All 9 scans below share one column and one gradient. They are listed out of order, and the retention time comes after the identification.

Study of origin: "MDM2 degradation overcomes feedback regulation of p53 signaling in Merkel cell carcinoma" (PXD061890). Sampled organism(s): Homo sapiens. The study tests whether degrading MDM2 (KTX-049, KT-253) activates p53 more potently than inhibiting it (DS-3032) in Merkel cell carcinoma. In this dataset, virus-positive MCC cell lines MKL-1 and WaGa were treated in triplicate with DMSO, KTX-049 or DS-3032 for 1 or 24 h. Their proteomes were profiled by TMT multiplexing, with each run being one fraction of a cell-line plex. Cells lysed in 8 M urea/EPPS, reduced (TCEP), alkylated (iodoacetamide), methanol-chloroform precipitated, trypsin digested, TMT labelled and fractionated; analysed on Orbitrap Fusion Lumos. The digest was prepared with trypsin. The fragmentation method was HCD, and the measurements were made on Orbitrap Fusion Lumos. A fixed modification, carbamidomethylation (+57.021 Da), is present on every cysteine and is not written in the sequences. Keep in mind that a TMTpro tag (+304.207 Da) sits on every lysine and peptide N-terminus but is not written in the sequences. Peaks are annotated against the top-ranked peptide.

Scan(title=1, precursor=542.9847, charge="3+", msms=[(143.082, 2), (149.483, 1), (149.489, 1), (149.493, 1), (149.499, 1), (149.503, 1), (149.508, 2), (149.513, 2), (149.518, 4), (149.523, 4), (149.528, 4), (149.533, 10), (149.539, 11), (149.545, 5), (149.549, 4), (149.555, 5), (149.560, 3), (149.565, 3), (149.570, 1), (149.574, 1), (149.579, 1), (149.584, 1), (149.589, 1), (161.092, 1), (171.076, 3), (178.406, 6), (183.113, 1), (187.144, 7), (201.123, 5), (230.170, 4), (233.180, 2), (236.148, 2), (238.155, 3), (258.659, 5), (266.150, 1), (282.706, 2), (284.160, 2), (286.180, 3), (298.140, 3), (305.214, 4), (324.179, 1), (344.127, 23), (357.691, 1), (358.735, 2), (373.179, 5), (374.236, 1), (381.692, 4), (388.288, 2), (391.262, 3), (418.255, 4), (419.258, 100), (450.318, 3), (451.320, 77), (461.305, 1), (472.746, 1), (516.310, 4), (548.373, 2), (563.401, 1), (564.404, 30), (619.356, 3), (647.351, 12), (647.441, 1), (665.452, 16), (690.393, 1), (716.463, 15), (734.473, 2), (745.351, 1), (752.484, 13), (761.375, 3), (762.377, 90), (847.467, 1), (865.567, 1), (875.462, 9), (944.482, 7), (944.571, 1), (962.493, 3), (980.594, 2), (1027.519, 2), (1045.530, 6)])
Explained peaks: 451.320 -> y1 +K, 564.404 -> y2 +I, 282.706 -> y2²⁺, 665.452 -> y3 +T, 752.484 -> y4 +S, 865.567 -> y5 +L, 980.594 -> y6 +D, 419.258 -> b1 +N, 516.310 -> b2 +P, 647.351 -> b3 +M, 762.377 -> b4 +D, 875.462 -> b5 +L, 962.493 -> b6 +S, 647.441 -> y3-H2O, 734.473 -> y4-H2O, 745.351 -> b4-NH3, 944.482 -> b6-H2O, 1045.530 -> b7-H2O, 391.262 -> a1, 619.356 -> a3, 847.467 -> a5, 183.113 -> int(LS-H2O), 201.123 -> int(LS), 344.127 -> int(PMD), 305.214 -> tag ion
Potential peptides:
1. NPMDLSTIK, 99%
Retention time: 39.7 min

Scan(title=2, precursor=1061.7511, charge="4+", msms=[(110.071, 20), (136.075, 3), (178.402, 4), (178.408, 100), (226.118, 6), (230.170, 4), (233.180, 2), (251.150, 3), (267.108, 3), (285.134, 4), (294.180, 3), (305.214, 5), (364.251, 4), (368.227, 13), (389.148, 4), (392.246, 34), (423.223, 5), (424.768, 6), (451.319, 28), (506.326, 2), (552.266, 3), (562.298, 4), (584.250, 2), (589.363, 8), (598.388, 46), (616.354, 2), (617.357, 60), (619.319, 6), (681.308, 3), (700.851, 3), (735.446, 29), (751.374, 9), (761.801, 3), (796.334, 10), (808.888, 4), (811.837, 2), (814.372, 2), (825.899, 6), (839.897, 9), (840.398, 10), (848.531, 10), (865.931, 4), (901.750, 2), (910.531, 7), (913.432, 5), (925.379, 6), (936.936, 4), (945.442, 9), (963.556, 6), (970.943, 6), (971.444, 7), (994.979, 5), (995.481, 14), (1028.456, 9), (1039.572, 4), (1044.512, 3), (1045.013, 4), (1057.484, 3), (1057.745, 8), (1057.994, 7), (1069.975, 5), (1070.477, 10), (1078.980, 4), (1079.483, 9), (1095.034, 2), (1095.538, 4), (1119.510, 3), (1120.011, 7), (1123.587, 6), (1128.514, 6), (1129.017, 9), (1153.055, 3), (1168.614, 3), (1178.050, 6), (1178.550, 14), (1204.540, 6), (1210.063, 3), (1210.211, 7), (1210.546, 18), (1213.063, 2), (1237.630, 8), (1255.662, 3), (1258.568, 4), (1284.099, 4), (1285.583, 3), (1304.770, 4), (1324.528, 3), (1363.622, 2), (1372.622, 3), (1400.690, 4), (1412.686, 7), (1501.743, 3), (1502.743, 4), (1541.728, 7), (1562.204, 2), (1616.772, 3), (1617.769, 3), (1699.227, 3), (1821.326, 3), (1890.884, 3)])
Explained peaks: 451.319 -> y1 +K, 598.388 -> y2 +F, 735.446 -> y3 +H, 368.227 -> y3²⁺, 848.531 -> y4 +L, 424.768 -> y4²⁺, 963.556 -> y5 +D, 1123.587 -> y6 +C, 562.298 -> y6²⁺, 1237.630 -> y7 +N, 619.319 -> y7²⁺, 1400.690 -> y8 +Y, 700.851 -> y8²⁺, 1501.743 -> y9 +T, 751.374 -> y9²⁺, 1616.772 -> y10 +D, 808.888 -> y10²⁺, 945.442 -> y12²⁺ +CL, 994.979 -> y13²⁺ +V, 1044.512 -> y14²⁺ +V, 1095.034 -> y15²⁺ +T, 1210.063 -> y17²⁺ +DD, 901.750 -> y19³⁺ +HF, 392.246 -> b1 +S, 617.357 -> b3 +PQ, 910.531 -> b6 +PPV, 1039.572 -> b7 +E, 1168.614 -> b8 +E, 1412.686 -> b10 +ED, 1541.728 -> b11 +E, 839.897 -> b12²⁺ +H, 913.432 -> b13²⁺ +F, 970.943 -> b14²⁺ +D, 1028.456 -> b15²⁺ +D, 1078.980 -> b16²⁺ +T, 1128.514 -> b17²⁺ +V, 1178.050 -> b18²⁺ +V, 936.936 -> y12-NH3²⁺, 1069.975 -> b16-H2O²⁺, 1070.477 -> b16-NH3²⁺, 1119.510 -> b17-H2O²⁺, 1120.011 -> b17-NH3²⁺, 364.251 -> a1, 589.363 -> a3, 1057.484 -> precursor-NH3⁴⁺, 226.118 -> int(PQ), 251.150 -> int(LH), 267.108 -> int(EH), 285.134 -> int(HF), 294.180 -> int(PPV), 389.148 -> int(CLD), 423.223 -> int(PPVE), 552.266 -> int(PPVEE), 681.308 -> int(PPVEEE), 110.071 -> imm H, 136.075 -> imm Y, 305.214 -> tag ion, 840.398 -> b12²⁺ iso1, 971.444 -> b14²⁺ iso1, 1045.013 -> y14²⁺ iso1, 1079.483 -> b16²⁺ iso1, 1095.538 -> y15²⁺ iso1, 1129.017 -> b17²⁺ iso1, 1178.550 -> b18²⁺ iso1, 1502.743 -> y9 iso1, 1617.769 -> y10 iso1
Potential peptides:
1. SPQPPVEEEDEHFDDTVVCLDTYNCDLHFK, 99%
Retention time: 61.1 min

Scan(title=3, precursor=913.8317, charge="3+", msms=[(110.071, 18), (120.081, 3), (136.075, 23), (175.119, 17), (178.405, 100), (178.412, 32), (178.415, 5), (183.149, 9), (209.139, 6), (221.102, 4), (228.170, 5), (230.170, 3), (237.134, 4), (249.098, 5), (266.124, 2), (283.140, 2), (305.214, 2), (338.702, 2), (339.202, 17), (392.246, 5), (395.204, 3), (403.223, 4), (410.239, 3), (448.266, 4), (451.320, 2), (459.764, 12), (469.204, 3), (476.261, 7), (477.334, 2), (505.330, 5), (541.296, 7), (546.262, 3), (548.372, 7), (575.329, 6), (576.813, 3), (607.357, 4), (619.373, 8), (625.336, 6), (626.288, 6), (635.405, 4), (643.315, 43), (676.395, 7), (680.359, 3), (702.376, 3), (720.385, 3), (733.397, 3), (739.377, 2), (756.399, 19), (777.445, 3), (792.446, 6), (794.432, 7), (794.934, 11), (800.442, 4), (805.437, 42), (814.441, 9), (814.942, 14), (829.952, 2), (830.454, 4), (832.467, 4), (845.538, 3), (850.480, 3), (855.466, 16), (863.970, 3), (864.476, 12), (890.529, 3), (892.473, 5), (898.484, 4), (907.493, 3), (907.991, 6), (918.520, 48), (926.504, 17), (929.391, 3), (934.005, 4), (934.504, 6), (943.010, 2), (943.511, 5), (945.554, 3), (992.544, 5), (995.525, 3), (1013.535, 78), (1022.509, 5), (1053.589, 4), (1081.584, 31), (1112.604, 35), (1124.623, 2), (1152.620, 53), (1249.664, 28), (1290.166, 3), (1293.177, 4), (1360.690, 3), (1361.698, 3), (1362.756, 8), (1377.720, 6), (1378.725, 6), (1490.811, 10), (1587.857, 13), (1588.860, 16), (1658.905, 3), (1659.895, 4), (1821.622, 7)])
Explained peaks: 175.119 -> y1 +R, 546.262 -> y6, 643.315 -> y7 +P, 756.399 -> y8 +L, 855.466 -> y9 +V, 926.504 -> y10 +A, 1013.535 -> y11 +S, 1112.604 -> y12 +V, 625.336 -> y13²⁺ +H, 1377.720 -> y14 +Q, 1587.857 -> y16 +PL, 794.432 -> y16²⁺, 1658.905 -> y17 +A, 829.952 -> y17²⁺, 392.246 -> b1 +S, 505.330 -> b2 +I, 619.373 -> b3 +N, 676.395 -> b4 +G, 805.437 -> b5 +E, 918.520 -> b6 +L, 1081.584 -> b7 +Y, 1152.620 -> b8 +A, 1249.664 -> b9 +P, 1362.756 -> b10 +L, 1490.811 -> b11 +Q, 814.441 -> b12²⁺ +H, 863.970 -> b13²⁺ +V, 907.493 -> b14²⁺ +S, 943.010 -> b15²⁺ +A, 992.544 -> b16²⁺ +V, 626.288 -> y7-NH3, 739.377 -> y8-NH3, 995.525 -> y11-H2O, 1360.690 -> y14-NH3, 680.359 -> y14-H2O²⁺, 898.484 -> b14-H2O²⁺, 934.005 -> b15-H2O²⁺, 934.504 -> b15-NH3²⁺, 477.334 -> a2, 777.445 -> a5, 890.529 -> a6, 1053.589 -> a7, 1124.623 -> a8, 209.139 -> int(HV-CO), 237.134 -> int(HV), 266.124 -> int(QH), 283.140 -> int(PGGA), 339.202 -> int(PLQ), 395.204 -> int(HVSA), 410.239 -> int(APLQ), 469.204 -> int(PGGAAD), 476.261 -> int(PLQH), 575.329 -> int(PLQHV), 110.071 -> imm H, 136.075 -> imm Y, 305.214 -> tag ion, 794.934 -> y16²⁺ iso1, 814.942 -> b12²⁺ iso1, 830.454 -> y17²⁺ iso1, 907.991 -> b14²⁺ iso1, 943.511 -> b15²⁺ iso1, 1361.698 -> y14-NH3 iso1, 1378.725 -> y14 iso1, 1588.860 -> y16 iso1, 1659.895 -> y17 iso1
Potential peptides:
1. SINGELYAPLQHVSAVLPGGAADR, 99%
Retention time: 69.1 min

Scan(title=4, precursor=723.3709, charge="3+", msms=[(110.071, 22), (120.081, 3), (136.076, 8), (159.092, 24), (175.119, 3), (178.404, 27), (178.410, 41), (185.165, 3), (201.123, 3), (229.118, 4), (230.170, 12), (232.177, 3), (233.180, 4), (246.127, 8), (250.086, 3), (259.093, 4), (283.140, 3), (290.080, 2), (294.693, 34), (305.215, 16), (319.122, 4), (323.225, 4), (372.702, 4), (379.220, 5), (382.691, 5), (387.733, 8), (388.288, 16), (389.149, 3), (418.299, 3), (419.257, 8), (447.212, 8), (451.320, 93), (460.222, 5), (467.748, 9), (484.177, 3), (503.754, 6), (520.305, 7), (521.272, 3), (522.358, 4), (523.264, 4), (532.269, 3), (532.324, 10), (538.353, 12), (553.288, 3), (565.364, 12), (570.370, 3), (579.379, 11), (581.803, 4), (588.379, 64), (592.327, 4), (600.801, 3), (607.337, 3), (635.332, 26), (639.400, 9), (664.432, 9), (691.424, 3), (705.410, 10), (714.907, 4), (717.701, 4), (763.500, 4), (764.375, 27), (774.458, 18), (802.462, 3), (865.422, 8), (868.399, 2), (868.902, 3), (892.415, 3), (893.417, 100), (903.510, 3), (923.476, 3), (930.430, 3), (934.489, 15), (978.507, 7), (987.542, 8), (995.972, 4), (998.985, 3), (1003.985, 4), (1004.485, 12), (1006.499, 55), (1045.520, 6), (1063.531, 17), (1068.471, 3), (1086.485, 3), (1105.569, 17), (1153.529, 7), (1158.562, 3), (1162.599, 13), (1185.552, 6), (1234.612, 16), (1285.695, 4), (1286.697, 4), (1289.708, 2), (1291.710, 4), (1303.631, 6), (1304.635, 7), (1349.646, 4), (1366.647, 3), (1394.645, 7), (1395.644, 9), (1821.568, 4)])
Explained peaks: 451.320 -> y1 +K, 588.379 -> y2 +H, 294.693 -> y2²⁺, 774.458 -> y3 +W, 387.733 -> y3²⁺, 934.489 -> y4 +C, 467.748 -> y4²⁺, 1063.531 -> y5 +E, 532.269 -> y5²⁺, 1162.599 -> y6 +V, 581.803 -> y6²⁺, 419.257 -> b1 +N, 520.305 -> b2 +T, 635.332 -> b3 +D, 764.375 -> b4 +E, 893.417 -> b5 +E, 1006.499 -> b6 +I, 1105.569 -> b7 +V, 1234.612 -> b8 +E, 1394.645 -> b9 +C, 570.370 -> y2-H2O, 379.220 -> y3-NH3²⁺, 1045.520 -> y5-H2O, 523.264 -> y5-H2O²⁺, 607.337 -> a3, 865.422 -> a5, 978.507 -> a6, 1366.647 -> a9, 717.701 -> precursor-NH3³⁺, 201.123 -> int(VE-CO), 229.118 -> int(VE), 259.093 -> int(EE), 290.080 -> int(EC), 389.149 -> int(VEC), 484.177 -> int(CWH), 110.071 -> imm H, 159.092 -> imm W, 305.215 -> tag ion, 1395.644 -> b9 iso1
Potential peptides:
1. NTDEEIVECWHK, 99%
Retention time: 26.0 min

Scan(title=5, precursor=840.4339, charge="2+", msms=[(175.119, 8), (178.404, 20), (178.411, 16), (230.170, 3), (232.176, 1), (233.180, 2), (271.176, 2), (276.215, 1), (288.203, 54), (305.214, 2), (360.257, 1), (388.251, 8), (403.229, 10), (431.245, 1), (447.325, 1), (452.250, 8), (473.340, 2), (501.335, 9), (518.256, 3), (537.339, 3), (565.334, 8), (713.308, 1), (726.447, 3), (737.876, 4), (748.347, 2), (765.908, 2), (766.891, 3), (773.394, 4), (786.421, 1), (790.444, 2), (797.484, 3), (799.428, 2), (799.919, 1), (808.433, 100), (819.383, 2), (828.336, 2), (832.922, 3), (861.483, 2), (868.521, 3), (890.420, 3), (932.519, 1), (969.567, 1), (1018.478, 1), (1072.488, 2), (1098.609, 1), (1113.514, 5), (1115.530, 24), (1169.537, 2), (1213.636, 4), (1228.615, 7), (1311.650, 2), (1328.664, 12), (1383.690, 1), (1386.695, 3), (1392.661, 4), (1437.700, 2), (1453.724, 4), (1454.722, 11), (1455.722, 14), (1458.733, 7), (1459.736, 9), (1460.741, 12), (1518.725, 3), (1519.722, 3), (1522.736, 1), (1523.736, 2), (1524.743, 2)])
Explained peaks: 175.119 -> y1 +R, 288.203 -> y2 +I, 403.229 -> y3 +D, 518.256 -> y4 +D, 748.347 -> y6 +TE, 819.383 -> y7 +A, 890.420 -> y8 +A, 1018.478 -> y9 +Q, 1115.530 -> y10 +P, 1228.615 -> y11 +L, 452.250 -> b1 +M(ox), 565.334 -> b2 +L, 790.444 -> b4 +PQ, 861.483 -> b5 +A, 932.519 -> b6 +A, 1392.661 -> b10, 271.176 -> y2-NH3, 501.335 -> b2-CH4SO, 726.447 -> b4-CH4SO, 797.484 -> b5-CH4SO, 868.521 -> b6-CH4SO, 969.567 -> b7-CH4SO, 1098.609 -> b8-CH4SO, 1213.636 -> b9-CH4SO, 1328.664 -> b10-CH4SO, 537.339 -> a2, 808.433 -> precursor-CH4SO²⁺, 305.214 -> tag ion
Potential peptides:
1. M(ox)LPQAATEDDIR, 99%
Retention time: 16.2 min

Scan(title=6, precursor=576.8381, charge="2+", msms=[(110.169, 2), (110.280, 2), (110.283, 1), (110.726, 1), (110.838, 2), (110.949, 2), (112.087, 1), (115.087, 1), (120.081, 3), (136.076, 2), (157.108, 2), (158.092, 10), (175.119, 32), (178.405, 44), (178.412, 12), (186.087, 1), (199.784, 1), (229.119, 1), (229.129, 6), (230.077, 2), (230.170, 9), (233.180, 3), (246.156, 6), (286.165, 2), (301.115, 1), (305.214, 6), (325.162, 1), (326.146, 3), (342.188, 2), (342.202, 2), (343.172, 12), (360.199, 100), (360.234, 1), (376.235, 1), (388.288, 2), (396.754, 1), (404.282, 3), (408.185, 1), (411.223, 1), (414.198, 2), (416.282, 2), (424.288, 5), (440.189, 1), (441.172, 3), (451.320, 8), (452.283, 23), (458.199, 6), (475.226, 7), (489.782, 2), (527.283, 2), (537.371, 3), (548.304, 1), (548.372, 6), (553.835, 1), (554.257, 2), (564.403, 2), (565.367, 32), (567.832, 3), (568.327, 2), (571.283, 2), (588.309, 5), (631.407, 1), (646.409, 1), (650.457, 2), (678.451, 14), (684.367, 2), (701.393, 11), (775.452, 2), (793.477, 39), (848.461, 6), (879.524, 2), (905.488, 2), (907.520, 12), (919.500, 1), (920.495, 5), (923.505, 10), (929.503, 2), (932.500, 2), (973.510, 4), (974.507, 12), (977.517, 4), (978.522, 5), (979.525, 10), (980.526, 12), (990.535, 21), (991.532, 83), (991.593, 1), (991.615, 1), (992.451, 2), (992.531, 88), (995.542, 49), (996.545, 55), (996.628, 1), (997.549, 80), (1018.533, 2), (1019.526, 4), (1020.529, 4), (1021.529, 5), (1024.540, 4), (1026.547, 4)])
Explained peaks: 175.119 -> y1 +R, 246.156 -> y2 +A, 360.199 -> y3 +N, 475.226 -> y4 +D, 588.309 -> y5 +L, 701.393 -> y6 +L, 452.283 -> b1 +F, 565.367 -> b2 +L, 678.451 -> b3 +L, 793.477 -> b4 +D, 907.520 -> b5 +N, 157.108 -> y1-H2O, 158.092 -> y1-NH3, 229.129 -> y2-NH3, 342.188 -> y3-H2O, 343.172 -> y3-NH3, 458.199 -> y4-NH3, 571.283 -> y5-NH3, 684.367 -> y6-NH3, 424.288 -> a1, 537.371 -> a2, 650.457 -> a3, 879.524 -> a5, 567.832 -> precursor-H2O²⁺, 568.327 -> precursor-NH3²⁺, 301.115 -> int(DNA), 342.202 -> int(LLD), 414.198 -> int(LDNA), 112.087 -> imm R-NH3, 120.081 -> imm F, 305.214 -> tag ion
Potential peptides:
1. FLLDNAR, 99%
Retention time: 31.1 min

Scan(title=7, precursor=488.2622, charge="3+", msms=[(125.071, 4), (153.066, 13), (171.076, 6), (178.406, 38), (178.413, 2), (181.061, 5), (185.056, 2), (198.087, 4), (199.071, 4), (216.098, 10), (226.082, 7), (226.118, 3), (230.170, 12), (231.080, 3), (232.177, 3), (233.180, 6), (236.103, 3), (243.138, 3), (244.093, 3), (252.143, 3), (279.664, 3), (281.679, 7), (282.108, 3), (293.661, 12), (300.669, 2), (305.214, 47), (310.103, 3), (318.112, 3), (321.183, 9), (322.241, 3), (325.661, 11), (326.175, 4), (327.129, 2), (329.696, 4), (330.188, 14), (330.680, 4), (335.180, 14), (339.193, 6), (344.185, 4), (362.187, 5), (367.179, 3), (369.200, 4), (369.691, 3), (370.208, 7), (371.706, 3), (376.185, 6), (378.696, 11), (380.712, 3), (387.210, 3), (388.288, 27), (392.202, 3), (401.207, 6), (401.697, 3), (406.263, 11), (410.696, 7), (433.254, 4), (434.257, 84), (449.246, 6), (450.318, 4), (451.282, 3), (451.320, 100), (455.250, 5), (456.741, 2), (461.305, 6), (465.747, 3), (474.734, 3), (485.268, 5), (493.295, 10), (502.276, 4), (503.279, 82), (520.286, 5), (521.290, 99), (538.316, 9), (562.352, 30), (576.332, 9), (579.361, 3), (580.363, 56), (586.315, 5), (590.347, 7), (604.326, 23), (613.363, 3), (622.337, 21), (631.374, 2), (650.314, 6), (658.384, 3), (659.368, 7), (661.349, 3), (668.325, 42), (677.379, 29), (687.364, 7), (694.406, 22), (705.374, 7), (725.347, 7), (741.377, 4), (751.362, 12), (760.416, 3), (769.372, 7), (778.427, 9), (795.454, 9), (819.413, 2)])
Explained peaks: 451.320 -> y1 +K, 580.363 -> y2 +E, 694.406 -> y3 +N, 795.454 -> y4 +T, 434.257 -> b1 +E, 521.290 -> b2 +S, 668.325 -> b3 +M(ox), 769.372 -> b4 +T, 562.352 -> y2-H2O, 281.679 -> y2-H2O²⁺, 677.379 -> y3-NH3, 339.193 -> y3-NH3²⁺, 778.427 -> y4-NH3, 503.279 -> b2-H2O, 604.326 -> b3-CH4SO, 650.314 -> b3-H2O, 705.374 -> b4-CH4SO, 751.362 -> b4-H2O, 819.413 -> b5-CH4SO, 406.263 -> a1, 493.295 -> a2, 741.377 -> a4, 198.087 -> int(TN-H2O), 216.098 -> int(TN), 226.082 -> int(NE-H2O), 244.093 -> int(NE), 305.214 -> tag ion
Potential peptides:
1. ESM(ox)TNEK, 99%
Retention time: 6.5 min

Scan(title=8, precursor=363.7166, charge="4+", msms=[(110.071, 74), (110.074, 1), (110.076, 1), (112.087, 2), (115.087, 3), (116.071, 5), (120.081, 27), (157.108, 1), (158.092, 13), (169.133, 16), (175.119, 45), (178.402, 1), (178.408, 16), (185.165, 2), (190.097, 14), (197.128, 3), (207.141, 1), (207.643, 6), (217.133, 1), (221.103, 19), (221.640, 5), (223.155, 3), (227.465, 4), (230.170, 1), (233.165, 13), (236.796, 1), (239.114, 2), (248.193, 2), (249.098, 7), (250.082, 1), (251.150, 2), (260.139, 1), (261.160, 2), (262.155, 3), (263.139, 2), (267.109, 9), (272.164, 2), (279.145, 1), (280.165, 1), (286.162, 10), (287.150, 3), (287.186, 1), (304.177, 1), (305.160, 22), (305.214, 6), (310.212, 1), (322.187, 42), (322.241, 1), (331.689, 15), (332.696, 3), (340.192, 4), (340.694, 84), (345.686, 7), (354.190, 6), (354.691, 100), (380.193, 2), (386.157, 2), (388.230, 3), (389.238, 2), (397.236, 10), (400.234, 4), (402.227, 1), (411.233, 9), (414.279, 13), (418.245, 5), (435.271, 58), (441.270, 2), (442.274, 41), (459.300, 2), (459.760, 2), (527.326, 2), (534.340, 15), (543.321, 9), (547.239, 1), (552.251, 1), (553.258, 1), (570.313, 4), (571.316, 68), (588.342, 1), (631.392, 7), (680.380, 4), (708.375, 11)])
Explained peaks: 175.119 -> y1 +R, 322.187 -> y2 +F, 435.271 -> y3 +L, 534.340 -> y4 +V, 631.392 -> y5 +P, 441.270 -> y7²⁺ +HL, 442.274 -> b1 +H, 221.640 -> b1²⁺, 571.316 -> b2 +E, 286.162 -> b2²⁺, 708.375 -> b3 +H, 354.691 -> b3²⁺, 236.796 -> b3³⁺, 411.233 -> b4²⁺ +L, 459.760 -> b5²⁺ +P, 157.108 -> y1-H2O, 158.092 -> y1-NH3, 304.177 -> y2-H2O, 305.160 -> y2-NH3, 418.245 -> y3-NH3, 345.686 -> b3-H2O²⁺, 402.227 -> b4-H2O²⁺, 414.279 -> a1, 543.321 -> a2, 680.380 -> a3, 169.133 -> int(PV-CO), 197.128 -> int(PV), 223.155 -> int(HL-CO), 233.165 -> int(LF-CO), 239.114 -> int(EH-CO), 249.098 -> int(EH-H2O), 251.150 -> int(HL), 261.160 -> int(LF), 267.109 -> int(EH), 310.212 -> int(LPV), 380.193 -> int(EHL), 110.071 -> imm H, 112.087 -> imm R-NH3, 120.081 -> imm F, 305.214 -> tag ion
Potential peptides:
1. HEHLPVLFR, 99%
Retention time: 22.1 min

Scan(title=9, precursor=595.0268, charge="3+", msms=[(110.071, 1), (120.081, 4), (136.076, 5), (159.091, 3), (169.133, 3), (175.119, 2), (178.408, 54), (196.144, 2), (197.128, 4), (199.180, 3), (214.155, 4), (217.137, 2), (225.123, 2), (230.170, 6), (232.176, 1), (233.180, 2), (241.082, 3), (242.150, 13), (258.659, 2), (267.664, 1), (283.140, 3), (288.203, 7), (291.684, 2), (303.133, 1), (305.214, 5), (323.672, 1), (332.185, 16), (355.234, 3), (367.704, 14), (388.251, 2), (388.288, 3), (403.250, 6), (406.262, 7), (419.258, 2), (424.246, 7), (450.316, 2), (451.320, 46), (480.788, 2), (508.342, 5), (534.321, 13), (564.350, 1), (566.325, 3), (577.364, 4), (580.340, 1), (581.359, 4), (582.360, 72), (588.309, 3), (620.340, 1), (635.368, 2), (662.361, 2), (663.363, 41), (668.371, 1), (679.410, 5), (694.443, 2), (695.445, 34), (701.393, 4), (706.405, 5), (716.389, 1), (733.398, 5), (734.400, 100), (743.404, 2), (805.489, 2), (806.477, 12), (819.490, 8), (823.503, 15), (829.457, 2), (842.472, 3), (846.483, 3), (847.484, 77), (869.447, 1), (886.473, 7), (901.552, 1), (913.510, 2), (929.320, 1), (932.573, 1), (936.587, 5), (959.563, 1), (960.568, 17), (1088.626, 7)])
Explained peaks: 451.320 -> y1 +K, 582.360 -> y2 +M, 291.684 -> y2²⁺, 695.445 -> y3 +I, 823.503 -> y4 +Q, 936.587 -> y5 +I, 406.262 -> b1 +T, 534.321 -> b2 +Q, 663.363 -> b3 +E, 734.400 -> b4 +A, 847.484 -> b5 +I, 960.568 -> b6 +I, 1088.626 -> b7 +Q, 564.350 -> y2-H2O, 805.489 -> y4-H2O, 806.477 -> y4-NH3, 716.389 -> b4-H2O, 635.368 -> a3, 706.405 -> a4, 819.490 -> a5, 932.573 -> a6, 214.155 -> int(IQ-CO), 242.150 -> int(IQ), 355.234 -> int(IIQ), 305.214 -> tag ion
Potential peptides:
1. TQEAIIQIMK, 99%
Retention time: 54.4 min